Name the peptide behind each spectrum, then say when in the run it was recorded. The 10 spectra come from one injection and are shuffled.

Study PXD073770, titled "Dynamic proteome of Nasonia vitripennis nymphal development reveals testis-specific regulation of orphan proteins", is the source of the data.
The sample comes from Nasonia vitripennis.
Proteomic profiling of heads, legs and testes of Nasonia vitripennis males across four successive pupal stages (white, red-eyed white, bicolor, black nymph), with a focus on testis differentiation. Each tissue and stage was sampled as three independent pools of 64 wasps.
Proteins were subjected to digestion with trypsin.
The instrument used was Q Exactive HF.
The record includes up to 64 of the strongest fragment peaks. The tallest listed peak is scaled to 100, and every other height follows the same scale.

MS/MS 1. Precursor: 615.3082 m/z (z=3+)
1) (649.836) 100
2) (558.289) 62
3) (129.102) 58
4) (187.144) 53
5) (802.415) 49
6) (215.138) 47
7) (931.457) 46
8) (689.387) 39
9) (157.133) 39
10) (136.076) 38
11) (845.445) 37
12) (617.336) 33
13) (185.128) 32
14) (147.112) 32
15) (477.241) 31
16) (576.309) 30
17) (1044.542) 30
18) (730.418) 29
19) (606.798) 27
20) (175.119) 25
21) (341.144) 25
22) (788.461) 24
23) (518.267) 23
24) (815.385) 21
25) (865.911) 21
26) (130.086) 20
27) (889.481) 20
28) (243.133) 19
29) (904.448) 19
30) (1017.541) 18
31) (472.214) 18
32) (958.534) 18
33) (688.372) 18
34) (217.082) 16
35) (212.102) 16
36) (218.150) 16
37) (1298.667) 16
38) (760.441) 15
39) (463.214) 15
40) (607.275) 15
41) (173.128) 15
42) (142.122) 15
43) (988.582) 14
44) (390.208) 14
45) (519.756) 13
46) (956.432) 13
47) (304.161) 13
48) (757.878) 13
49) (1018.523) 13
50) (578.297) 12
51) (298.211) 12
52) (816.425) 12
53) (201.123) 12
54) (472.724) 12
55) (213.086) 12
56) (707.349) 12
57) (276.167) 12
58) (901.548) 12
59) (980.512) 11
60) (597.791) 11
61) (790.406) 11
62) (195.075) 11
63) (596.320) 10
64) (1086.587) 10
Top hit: ITDTDPDQIDGEQLRK (near certain)
Fragment annotation: {"y1-H2O": 129.102, "y1-NH3": 130.086, "y1": 147.112, "a2": 187.144, "b2": 215.138, "internal-PDQ": 341.144, "y11^2": 649.836, "y12^2": 707.349, "y6": 730.418, "y13^2": 757.878, "y14^2": 815.385, "y7": 845.445, "y15^2": 865.911, "y8": 958.534, "y9": 1086.587, "y11": 1298.667}
Likely also present: AIIENAVQTGGR (2+), giving y1 175.119, b2 185.128, b3 298.211, y4 390.208, y5 518.267, y6 617.336, y7 688.372, y8 802.415, y9 931.457, y10 1044.542
RT (min): 36.3

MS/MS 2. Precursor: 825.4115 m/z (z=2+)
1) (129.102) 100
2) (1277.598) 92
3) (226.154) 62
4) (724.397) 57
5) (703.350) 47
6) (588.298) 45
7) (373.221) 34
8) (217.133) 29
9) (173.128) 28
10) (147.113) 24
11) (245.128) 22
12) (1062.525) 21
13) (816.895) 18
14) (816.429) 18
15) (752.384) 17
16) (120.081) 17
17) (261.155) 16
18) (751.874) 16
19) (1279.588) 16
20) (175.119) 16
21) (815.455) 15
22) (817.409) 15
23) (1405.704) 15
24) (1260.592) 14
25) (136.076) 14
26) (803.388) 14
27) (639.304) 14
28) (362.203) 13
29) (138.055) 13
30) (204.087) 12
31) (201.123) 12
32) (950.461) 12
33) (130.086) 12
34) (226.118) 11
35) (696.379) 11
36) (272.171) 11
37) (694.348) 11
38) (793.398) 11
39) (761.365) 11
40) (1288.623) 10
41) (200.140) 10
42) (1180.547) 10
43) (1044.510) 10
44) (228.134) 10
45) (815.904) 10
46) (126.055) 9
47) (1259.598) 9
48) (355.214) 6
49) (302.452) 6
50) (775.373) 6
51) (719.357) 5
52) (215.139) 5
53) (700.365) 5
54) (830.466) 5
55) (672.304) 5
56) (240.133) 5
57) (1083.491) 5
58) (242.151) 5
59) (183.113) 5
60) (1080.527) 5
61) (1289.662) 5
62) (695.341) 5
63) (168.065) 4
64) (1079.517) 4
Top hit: FPKPTEFNTPETNK (near certain)
Fragment annotation: {"immonium F": 120.081, "y1-H2O": 129.102, "y1-NH3": 130.086, "y1": 147.113, "a2": 217.133, "internal-PK": 226.154, "b2": 245.128, "y2": 261.155, "b3-H2O": 355.214, "y3": 362.203, "b3": 373.221, "y5": 588.298, "y11^2": 639.304, "y12-H2O^2": 694.348, "b12^2": 695.341, "b6": 700.365, "y12^2": 703.350, "y13^2": 751.874, "y7": 803.388, "prec-NH3^2": 816.895, "y8": 950.461, "b9-H2O": 1044.510, "b9": 1062.525, "y10": 1180.547, "y11-H2O": 1259.598, "y11": 1277.598, "b11": 1288.623, "y12": 1405.704}
RT (min): 39.9

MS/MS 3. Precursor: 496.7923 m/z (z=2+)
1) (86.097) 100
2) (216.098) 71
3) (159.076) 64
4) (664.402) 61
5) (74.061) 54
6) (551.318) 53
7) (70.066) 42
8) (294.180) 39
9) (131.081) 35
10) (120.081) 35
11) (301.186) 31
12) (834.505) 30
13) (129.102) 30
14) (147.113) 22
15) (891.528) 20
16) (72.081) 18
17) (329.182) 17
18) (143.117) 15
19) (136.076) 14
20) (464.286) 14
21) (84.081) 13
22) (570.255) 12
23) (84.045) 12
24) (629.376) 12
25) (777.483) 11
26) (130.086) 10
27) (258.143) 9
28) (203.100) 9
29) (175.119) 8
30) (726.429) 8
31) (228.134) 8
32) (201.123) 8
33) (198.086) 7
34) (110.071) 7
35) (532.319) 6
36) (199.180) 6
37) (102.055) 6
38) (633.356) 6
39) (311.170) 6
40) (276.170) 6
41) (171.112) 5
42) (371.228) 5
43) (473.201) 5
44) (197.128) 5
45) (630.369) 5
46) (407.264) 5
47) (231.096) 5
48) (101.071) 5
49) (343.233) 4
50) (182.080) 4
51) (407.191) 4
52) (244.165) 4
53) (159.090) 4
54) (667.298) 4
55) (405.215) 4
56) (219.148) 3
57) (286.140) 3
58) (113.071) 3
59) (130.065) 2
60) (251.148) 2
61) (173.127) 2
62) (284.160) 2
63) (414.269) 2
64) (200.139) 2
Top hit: TGGLLSGIFK (near certain)
Fragment annotation: {"a1": 74.061, "immonium K-NH3": 84.081, "immonium L/I": 86.097, "immonium F": 120.081, "y1-H2O": 129.102, "y1-NH3": 130.086, "a2": 131.081, "internal-GL-CO": 143.117, "y1": 147.113, "b2": 159.076, "internal-GL": 171.112, "internal-LS-CO": 173.127, "b3-H2O": 198.086, "internal-LS": 201.123, "b3": 216.098, "internal-GGL": 228.134, "internal-LSG": 258.143, "y2-H2O": 276.170, "y2": 294.180, "a4": 301.186, "b4-H2O": 311.170, "b4": 329.182, "internal-GLLS": 371.228, "internal-SGIF": 405.215, "y3": 407.264, "y4": 464.286, "y5": 551.318, "y6": 664.402, "y7": 777.483, "y8": 834.505, "y9": 891.528}
Likely also present: DPYPPPPPPPFLR (3+), giving y1 175.119, b4 473.201, y4 532.319, b5 570.255, y5 629.376, y6 726.429
RT (min): 76.2

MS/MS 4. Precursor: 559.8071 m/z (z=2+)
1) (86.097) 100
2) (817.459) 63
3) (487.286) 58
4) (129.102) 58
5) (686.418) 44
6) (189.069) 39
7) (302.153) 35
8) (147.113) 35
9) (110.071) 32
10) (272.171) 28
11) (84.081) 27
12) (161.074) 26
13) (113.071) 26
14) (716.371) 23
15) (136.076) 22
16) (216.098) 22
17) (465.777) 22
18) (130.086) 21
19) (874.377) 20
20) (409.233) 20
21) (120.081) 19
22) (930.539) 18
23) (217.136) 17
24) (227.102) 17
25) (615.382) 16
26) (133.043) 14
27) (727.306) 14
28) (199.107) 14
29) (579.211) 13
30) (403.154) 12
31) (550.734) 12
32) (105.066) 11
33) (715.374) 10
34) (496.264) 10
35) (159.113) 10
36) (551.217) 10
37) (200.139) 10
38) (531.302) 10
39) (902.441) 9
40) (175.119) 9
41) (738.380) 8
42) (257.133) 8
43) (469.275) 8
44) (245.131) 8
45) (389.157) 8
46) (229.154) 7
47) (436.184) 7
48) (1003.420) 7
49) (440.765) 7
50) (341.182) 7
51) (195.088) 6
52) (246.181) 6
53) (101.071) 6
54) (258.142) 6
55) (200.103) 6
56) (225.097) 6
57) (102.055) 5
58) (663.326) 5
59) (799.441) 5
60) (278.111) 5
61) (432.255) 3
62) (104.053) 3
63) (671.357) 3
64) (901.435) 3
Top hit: GMIMAKPGSVK (near certain)
Fragment annotation: {"immonium K-NH3": 84.081, "immonium L/I": 86.097, "immonium M": 104.053, "y1-H2O": 129.102, "y1-NH3": 130.086, "y1": 147.113, "a2": 161.074, "b2": 189.069, "internal-AK": 200.139, "internal-MI-CO": 217.136, "y2-NH3": 229.154, "internal-MI": 245.131, "y2": 246.181, "b3": 302.153, "internal-PGSV": 341.182, "y8^2": 409.233, "y9^2": 465.777, "y5-H2O": 469.275, "y5": 487.286, "y6": 615.382, "y7": 686.418, "y8-H2O": 799.441, "y8": 817.459, "y9": 930.539}
Likely also present: C(cam)GHSHPEFGSFC(cam)EK (3+), giving y3 436.184, b5 579.211, y6 727.306, y7 874.377, y8 1003.420
RT (min): 25.5

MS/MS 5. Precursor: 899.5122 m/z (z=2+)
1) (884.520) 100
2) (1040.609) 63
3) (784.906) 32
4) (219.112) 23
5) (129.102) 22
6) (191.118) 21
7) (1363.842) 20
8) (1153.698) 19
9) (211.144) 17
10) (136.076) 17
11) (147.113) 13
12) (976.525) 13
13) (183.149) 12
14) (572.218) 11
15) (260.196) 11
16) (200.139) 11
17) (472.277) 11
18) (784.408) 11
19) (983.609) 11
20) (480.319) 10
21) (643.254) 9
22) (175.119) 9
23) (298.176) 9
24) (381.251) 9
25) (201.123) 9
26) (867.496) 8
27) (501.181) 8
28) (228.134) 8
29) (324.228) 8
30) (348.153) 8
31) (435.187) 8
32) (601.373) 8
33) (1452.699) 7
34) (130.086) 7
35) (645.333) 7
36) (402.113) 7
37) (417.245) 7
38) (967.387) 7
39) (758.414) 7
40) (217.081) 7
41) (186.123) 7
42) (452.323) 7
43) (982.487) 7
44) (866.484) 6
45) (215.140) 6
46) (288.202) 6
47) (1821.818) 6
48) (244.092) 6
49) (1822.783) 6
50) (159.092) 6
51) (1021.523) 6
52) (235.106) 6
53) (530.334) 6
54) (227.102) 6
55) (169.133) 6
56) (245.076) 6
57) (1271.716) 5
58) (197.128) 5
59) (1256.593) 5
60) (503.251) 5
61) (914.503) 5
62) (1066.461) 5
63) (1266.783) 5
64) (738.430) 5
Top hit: AFESPLLGVPSVALNGVK (near certain)
Fragment annotation: {"y1-H2O": 129.102, "y1-NH3": 130.086, "y1": 147.113, "internal-VP-CO": 169.133, "internal-PL-CO": 183.149, "a2": 191.118, "internal-VP": 197.128, "internal-LN-CO": 200.139, "internal-PL": 211.144, "internal-ES": 217.081, "b2": 219.112, "internal-LN": 228.134, "internal-SPL": 298.176, "internal-PLL": 324.228, "b3": 348.153, "internal-PLLG": 381.251, "y4": 417.245, "b4": 435.187, "internal-PLLGV": 480.319, "y5": 530.334, "y6": 601.373, "b6": 645.333, "b7": 758.414, "y9-NH3": 867.496, "y9": 884.520, "b9": 914.503, "y11": 1040.609, "y12": 1153.698, "y13": 1266.783, "y14": 1363.842}
RT (min): 83.0

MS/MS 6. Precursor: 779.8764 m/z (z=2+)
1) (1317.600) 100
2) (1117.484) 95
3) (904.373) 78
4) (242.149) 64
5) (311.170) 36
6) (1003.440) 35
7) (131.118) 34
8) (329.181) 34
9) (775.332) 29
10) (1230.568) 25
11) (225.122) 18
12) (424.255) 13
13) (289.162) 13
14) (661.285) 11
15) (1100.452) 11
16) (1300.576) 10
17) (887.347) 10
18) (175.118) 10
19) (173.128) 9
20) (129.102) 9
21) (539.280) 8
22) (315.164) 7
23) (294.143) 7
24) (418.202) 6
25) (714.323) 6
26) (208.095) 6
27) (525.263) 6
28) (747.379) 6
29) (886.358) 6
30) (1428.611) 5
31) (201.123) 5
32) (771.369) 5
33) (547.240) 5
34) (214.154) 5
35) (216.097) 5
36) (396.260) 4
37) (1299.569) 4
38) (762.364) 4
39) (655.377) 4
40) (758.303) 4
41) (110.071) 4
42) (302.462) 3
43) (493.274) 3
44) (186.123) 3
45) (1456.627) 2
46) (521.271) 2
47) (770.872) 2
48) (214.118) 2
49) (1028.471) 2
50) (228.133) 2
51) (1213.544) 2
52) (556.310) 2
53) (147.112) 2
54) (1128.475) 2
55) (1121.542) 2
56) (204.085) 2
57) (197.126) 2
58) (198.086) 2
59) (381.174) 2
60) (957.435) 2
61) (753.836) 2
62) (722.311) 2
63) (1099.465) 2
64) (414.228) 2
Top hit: LQSINVENNEENR (near certain)
Fragment annotation: {"internal-SI-CO": 173.128, "y1": 175.118, "internal-NV-CO": 186.123, "internal-QS-H2O": 198.086, "internal-SI": 201.123, "internal-NV": 214.118, "a2": 214.154, "internal-QS": 216.097, "b2-NH3": 225.122, "internal-IN": 228.133, "b2": 242.149, "y2": 289.162, "b3-H2O": 311.170, "internal-SIN": 315.164, "b3": 329.181, "y3": 418.202, "b4-H2O": 424.255, "b5-NH3": 539.280, "y4": 547.240, "b5": 556.310, "b6": 655.377, "y5": 661.285, "y12-H2O^2": 714.323, "y6-NH3": 758.303, "prec-H2O^2": 770.872, "prec-NH3^2": 771.369, "y6": 775.332, "y7-H2O": 886.358, "y7-NH3": 887.347, "y7": 904.373, "y8": 1003.440, "y9-H2O": 1099.465, "y9-NH3": 1100.452, "y9": 1117.484, "y10-NH3": 1213.544, "y10": 1230.568, "y11-NH3": 1300.576, "y11": 1317.600}
RT (min): 32.5

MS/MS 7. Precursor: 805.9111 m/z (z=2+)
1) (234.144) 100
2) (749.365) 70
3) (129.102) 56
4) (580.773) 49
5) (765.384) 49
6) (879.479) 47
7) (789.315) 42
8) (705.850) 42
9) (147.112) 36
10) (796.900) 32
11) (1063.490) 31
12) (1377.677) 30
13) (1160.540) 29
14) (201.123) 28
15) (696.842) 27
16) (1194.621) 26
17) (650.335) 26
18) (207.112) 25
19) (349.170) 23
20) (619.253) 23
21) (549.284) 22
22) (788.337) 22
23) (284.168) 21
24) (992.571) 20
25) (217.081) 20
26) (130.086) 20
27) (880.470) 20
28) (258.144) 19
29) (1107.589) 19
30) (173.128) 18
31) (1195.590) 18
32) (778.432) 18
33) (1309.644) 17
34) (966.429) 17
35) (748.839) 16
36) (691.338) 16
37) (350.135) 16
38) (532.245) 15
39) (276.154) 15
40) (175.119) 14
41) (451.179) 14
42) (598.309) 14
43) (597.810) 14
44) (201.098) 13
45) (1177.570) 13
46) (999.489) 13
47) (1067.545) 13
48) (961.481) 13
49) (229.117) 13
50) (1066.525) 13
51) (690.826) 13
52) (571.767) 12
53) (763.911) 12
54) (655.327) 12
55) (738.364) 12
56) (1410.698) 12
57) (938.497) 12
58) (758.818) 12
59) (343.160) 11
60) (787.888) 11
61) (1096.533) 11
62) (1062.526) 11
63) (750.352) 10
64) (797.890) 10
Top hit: ISTDSDITKTSIDSK (near certain)
Fragment annotation: {"y1-H2O": 129.102, "y1-NH3": 130.086, "y1": 147.112, "a2": 173.128, "b2": 201.123, "internal-TD": 217.081, "internal-DI": 229.117, "y2": 234.144, "y3": 349.170, "y5": 549.284, "y11^2": 597.810, "y11^2+i": 598.309, "b6": 619.253, "y6": 650.335, "y12^2": 655.327, "y13-H2O^2": 696.842, "y13^2": 705.850, "y14^2": 749.365, "y7": 778.432, "prec-H2O^2": 796.900, "y8": 879.479, "b9": 961.481, "y9": 992.571, "b10": 1062.526, "y10": 1107.589, "y11": 1194.621, "y12": 1309.644, "b13": 1377.677, "y13": 1410.698}
RT (min): 31.4

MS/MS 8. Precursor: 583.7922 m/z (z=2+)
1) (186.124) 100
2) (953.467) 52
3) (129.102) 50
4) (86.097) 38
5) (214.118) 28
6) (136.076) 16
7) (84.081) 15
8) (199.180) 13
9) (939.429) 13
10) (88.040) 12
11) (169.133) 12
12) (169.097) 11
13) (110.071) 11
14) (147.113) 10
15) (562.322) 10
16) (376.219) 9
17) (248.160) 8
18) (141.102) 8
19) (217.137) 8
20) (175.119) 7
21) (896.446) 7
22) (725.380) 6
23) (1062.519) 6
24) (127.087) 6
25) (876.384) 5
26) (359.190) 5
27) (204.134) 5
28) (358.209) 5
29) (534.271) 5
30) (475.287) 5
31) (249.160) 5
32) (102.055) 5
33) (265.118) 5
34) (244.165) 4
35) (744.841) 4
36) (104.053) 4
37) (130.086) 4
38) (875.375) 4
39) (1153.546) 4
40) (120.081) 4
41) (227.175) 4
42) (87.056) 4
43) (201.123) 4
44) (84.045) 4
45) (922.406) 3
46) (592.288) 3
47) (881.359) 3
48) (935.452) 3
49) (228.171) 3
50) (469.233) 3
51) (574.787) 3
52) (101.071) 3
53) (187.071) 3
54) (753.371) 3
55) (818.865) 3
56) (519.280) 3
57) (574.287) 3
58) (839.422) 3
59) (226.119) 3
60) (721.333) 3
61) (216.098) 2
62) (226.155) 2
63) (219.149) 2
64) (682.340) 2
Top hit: NVGGNYSVQTK (near certain)
Fragment annotation: {"immonium Q-NH3": 84.045, "immonium K-NH3": 84.081, "a1": 87.056, "immonium Q": 101.071, "y1-H2O": 129.102, "y1-NH3": 130.086, "immonium Y": 136.076, "y1": 147.113, "a2": 186.124, "b2": 214.118, "y2": 248.160, "y3-H2O": 358.209, "y3-NH3": 359.190, "y3": 376.219, "y4": 475.287, "y5": 562.322, "prec-H2O^2": 574.787, "y6": 725.380, "y7": 839.422, "y8": 896.446, "y9-H2O": 935.452, "y9": 953.467}
RT (min): 22.5

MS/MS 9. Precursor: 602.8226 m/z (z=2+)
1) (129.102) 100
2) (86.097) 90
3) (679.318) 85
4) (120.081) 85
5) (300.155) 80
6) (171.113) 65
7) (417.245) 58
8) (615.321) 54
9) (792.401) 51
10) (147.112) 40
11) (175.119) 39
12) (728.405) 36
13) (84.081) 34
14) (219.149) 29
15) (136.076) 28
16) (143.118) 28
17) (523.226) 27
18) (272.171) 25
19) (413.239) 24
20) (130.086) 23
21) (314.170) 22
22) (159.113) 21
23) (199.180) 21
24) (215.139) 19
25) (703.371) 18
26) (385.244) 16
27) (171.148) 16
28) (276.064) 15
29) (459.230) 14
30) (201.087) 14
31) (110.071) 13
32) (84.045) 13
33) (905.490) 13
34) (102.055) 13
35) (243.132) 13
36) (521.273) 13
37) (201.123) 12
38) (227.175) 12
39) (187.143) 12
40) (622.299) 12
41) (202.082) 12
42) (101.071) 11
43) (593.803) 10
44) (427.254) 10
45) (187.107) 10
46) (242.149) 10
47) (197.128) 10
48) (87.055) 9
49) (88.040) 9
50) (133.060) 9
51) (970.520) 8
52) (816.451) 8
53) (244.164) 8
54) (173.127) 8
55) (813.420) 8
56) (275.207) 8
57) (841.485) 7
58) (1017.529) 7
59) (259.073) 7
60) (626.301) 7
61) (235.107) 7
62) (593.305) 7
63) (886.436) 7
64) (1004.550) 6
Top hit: VAEILGVSNM(ox)R (near certain)
Fragment annotation: {"immonium E-H2O": 84.045, "immonium L/I": 86.097, "immonium N": 87.055, "immonium E": 102.055, "a2": 143.118, "b2": 171.113, "y1": 175.119, "b3": 300.155, "internal-AEI": 314.170, "a4": 385.244, "b4": 413.239, "internal-AEIL": 427.254, "y4-CH4SO": 459.230, "y4": 523.226, "y6-CH4SO": 615.321, "y5": 622.299, "y6": 679.318, "y7-CH4SO": 728.405, "y7": 792.401, "y8-CH4SO": 841.485, "y8": 905.490}
RT (min): 43.9

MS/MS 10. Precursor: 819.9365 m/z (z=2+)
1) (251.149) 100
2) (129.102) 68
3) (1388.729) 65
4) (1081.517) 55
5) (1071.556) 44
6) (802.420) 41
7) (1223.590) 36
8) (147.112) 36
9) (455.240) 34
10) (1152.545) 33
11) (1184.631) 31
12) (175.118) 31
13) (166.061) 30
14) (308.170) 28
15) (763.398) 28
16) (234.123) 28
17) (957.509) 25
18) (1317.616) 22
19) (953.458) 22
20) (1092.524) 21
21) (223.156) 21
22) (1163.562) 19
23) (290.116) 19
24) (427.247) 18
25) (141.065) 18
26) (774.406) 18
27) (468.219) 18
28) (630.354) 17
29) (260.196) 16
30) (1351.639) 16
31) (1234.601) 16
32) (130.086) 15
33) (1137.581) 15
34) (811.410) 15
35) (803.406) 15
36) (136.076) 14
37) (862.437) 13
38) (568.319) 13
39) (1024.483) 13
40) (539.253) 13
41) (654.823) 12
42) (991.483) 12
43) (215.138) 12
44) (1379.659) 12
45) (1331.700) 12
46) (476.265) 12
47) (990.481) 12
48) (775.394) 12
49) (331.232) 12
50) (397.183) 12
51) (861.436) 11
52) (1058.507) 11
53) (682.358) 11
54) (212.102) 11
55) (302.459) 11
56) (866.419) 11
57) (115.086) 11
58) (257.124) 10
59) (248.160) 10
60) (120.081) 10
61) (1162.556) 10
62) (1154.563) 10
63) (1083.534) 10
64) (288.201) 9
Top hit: LHGFINGGNVNNAALK (near certain)
Fragment annotation: {"immonium F": 120.081, "y1-H2O": 129.102, "y1-NH3": 130.086, "y1": 147.112, "a2": 223.156, "b2": 251.149, "internal-NAA": 257.124, "y2": 260.196, "b3": 308.170, "y3": 331.232, "a4": 427.247, "b4": 455.240, "b5": 568.319, "y6": 630.354, "b13^2": 654.823, "b6": 682.358, "y15^2": 763.398, "y10": 957.509, "y11": 1071.556, "y12": 1184.631, "y13": 1331.700, "b14": 1379.659, "y14": 1388.729}
Likely also present: GTQGAAAGASDQFDITK (2+), giving y2 248.160, y7 866.419, y8 953.458, y10 1081.517, y11 1152.545, y12 1223.590, y14 1351.639
RT (min): 41.8